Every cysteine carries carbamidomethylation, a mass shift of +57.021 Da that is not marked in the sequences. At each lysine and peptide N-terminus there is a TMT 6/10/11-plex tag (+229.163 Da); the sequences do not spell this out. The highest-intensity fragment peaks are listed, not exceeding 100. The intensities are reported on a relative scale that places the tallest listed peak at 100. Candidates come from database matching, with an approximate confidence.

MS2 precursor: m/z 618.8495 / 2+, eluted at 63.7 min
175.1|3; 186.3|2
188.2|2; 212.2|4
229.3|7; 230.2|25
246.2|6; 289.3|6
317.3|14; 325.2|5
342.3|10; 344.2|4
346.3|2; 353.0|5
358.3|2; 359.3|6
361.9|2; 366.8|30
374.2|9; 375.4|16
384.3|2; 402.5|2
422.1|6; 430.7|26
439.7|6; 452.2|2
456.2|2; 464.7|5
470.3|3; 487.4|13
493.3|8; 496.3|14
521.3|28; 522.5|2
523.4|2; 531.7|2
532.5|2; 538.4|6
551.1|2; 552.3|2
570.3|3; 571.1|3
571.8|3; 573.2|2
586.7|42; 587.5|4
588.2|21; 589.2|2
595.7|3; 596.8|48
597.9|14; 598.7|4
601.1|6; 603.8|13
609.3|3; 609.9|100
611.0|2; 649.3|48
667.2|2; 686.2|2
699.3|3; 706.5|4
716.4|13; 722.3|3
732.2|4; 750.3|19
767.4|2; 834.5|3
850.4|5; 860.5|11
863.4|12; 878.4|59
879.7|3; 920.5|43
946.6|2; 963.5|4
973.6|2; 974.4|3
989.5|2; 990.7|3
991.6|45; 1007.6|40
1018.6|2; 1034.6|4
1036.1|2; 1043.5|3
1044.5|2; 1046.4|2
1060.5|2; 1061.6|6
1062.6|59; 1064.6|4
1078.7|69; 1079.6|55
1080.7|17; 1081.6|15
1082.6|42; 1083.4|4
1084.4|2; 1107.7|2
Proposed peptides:
1) SGFQTQLAR - confident
Modified residues: only the fixed ones
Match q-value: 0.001
Organism: Paratrimastix pyriformis
Cleavage: one end was not made by the enzyme
Fragment annotation:
y1	175.1
y2	246.2
y3	359.3
y4	487.4
y5	588.2
y6	716.4
y7	863.4
y8	920.5
b1	317.3
b2	374.2
b3	521.3
b4	649.3
b5	750.3
b6	878.4
b7	991.6
b8	1062.6
y3-NH3	342.3
y4-NH3	470.3
y5-H2O	570.3
y6-NH3	699.3
b6-H2O	860.5
b7-H2O	973.6
a1	289.3
a3	493.3
prec-H2O^2+	609.9
y5 M+1	589.2

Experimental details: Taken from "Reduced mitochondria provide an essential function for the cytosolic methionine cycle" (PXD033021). The sample was prepared from Paratrimastix pyriformis. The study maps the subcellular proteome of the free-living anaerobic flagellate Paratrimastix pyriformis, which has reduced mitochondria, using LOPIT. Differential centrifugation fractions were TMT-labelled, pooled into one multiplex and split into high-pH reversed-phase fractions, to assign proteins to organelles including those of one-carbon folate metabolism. Sample details: material: cells; tmt channels: differential centrifugation subcellular fractions (LOPIT). Proteolysis was carried out with trypsin. Instrument and fragmentation method: Orbitrap Fusion, CID. Fragments were measured at unit resolution, so match them within 0.5 m/z.